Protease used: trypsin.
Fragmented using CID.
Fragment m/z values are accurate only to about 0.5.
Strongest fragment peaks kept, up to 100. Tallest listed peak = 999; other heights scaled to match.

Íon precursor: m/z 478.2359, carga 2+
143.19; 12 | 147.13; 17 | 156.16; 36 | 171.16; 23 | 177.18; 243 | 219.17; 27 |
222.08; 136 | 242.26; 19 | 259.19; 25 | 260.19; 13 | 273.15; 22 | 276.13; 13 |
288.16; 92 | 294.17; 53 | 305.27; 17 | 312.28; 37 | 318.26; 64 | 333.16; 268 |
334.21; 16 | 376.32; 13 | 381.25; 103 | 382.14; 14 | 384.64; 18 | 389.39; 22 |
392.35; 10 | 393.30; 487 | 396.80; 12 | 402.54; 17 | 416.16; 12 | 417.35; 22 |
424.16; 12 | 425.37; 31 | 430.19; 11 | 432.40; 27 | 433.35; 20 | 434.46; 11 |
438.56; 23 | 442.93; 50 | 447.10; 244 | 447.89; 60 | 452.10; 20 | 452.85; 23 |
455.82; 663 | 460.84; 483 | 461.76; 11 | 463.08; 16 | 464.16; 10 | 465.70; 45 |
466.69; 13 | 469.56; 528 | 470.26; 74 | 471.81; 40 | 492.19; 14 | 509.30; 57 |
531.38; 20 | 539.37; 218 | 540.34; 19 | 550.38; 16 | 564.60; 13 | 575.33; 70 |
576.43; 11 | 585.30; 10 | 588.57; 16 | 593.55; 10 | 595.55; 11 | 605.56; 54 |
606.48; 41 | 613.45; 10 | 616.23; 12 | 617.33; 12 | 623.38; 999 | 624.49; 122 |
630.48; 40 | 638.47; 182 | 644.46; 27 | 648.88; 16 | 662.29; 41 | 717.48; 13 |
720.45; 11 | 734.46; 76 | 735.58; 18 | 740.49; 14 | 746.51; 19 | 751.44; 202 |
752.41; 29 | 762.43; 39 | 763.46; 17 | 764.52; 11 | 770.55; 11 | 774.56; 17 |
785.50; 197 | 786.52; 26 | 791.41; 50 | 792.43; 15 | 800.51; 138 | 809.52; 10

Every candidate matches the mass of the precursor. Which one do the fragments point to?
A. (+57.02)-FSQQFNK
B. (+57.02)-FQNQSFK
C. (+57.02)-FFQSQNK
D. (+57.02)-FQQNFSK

Choice B ((+57.02)-FQNQSFK). Matching b and y ions: 5 for A, 13 for B, 5 for C and 10 for D.

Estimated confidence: strong, 90%
Labelled peaks: y2 at 294.17 | y3 at 381.25 | y4 at 509.30 | y5 at 623.38 | y5 2+ at 312.28 | y6 at 751.44 | b2 at 333.16 | b3 at 447.10 | b4 at 575.33 | b5 at 662.29 | y6-NH3 at 734.46 | b6-H2O at 791.41 | a1 at 177.18 | precursor-H2O 2+ at 469.56 | y3 isotope at 382.14 | b4 isotope at 576.43 | y5 isotope at 624.49 | y6-NH3 isotope at 735.58 | y6 isotope at 752.41